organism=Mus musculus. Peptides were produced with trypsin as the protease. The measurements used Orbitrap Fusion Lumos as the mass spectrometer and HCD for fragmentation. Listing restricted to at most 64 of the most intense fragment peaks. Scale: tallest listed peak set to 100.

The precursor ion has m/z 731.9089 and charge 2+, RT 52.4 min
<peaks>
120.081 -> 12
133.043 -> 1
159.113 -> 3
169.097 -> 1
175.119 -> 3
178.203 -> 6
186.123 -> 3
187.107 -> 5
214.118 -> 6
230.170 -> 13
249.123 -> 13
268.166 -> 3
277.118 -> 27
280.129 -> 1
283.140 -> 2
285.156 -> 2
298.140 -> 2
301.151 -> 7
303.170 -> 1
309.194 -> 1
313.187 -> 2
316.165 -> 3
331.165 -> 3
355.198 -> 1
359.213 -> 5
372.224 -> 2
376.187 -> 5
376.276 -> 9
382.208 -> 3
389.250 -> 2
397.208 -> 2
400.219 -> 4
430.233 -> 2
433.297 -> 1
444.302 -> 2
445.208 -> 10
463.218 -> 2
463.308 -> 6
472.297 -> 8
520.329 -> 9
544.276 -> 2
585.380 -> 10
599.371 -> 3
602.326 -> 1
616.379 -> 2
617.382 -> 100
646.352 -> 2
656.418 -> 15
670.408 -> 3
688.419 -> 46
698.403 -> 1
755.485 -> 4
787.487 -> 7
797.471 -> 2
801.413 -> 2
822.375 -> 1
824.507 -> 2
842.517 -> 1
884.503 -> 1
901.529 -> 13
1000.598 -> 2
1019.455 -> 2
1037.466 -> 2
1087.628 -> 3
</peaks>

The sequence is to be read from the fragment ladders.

The precursor at m/z 731.9089 with charge 2+ has a neutral mass of 1461.803 Da.

y ladder, read from the C-terminal end, beginning with water plus a proton (19.018):
y1 376.276: +357.258 = K(+229.16)
y2 463.308: +87.032 = S
y3 520.329: +57.021 = G
y4 617.382: +97.053 = P
y5 688.419: +71.037 = A
y6 787.487: +99.068 = V
y7 901.529: +114.042 = N
y8 1000.598: +99.069 = V
y9 1087.628: +87.030 = S
Remaining mass between the last y ion and MH+: 375.18 = unidentified residues

b series (read from the N-terminus; start 1.007, a proton):
b2 277.118: +276.111 = tentatively E + F, order unknown
b3 376.187: +99.069 = V
b4 463.218: +87.031 = S

Result: <276.111>VSVNVAPGSK(tmt), incomplete where a mass is shown.

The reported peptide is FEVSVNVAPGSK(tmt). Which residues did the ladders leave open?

Gap 276.111 -> FE (276.111)
Whole peptide: calculated 1461.803 Da, measured 1461.803.

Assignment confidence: near certain
Peak labels:
* 120.081 = imm. F
* 159.113 = VS-CO internal
* 169.097 = AP internal
* 186.123 = VN-CO internal
* 187.107 = VS internal
* 214.118 = VN internal
* 230.170 = tag ion
* 249.123 = a2
* 268.166 = VAP internal
* 277.118 = b2
* 283.140 = SVN-H2O internal
* 285.156 = NVA internal
* 301.151 = SVN internal
* 313.187 = VNV internal
* 376.187 = b3
* 376.276 = y1
* 382.208 = NVAP internal
* 400.219 = VSVN internal
* 445.208 = b4-H2O
* 463.218 = b4
* 463.308 = y2
* 520.329 = y3
* 544.276 = b5-H2O
* 599.371 = y4-H2O
* 617.382 = y4
* 670.408 = y5-H2O
* 688.419 = y5
* 787.487 = y6
* 884.503 = y7-NH3
* 901.529 = y7
* 1000.598 = y8
* 1087.628 = y9